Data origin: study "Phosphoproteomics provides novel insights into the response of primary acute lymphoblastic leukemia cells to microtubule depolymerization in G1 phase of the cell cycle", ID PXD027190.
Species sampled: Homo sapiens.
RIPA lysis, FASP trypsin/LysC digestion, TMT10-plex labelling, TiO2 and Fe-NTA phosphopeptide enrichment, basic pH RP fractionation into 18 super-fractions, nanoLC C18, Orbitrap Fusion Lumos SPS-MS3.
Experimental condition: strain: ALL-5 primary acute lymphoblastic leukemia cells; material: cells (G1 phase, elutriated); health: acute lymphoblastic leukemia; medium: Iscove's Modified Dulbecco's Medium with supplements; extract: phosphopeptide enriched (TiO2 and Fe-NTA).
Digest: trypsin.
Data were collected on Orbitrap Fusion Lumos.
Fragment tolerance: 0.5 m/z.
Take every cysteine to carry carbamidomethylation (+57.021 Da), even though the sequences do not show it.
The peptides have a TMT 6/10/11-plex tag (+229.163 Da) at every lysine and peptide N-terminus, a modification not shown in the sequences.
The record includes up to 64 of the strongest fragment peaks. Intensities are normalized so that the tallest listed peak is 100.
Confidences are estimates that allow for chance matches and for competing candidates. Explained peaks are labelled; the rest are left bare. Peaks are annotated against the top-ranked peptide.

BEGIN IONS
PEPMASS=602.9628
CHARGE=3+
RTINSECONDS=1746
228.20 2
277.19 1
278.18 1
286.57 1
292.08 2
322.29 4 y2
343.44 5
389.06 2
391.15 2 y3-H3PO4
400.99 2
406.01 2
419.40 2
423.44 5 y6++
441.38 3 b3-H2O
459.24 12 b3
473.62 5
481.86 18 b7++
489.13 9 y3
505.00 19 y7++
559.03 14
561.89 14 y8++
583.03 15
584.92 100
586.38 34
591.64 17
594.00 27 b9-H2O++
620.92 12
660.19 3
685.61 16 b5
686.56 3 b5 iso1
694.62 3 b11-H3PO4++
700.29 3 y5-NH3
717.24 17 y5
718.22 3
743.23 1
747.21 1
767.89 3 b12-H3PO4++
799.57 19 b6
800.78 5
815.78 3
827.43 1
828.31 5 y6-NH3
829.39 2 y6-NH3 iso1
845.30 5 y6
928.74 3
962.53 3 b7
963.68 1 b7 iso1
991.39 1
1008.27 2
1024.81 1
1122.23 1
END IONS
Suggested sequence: AASILNYQNNS(ph)FR, secure, 99%
Modified residues: phosphorylation on S11; Formula: C73[13C]4H121N21[15N]O26P; Calculated monoisotopic mass: 1805.8665 Da; Precursor mass error: +0.1 ppm; Bond coverage: 7 of 12; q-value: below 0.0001; Stretches of unproven order: A1-S3, F12-R13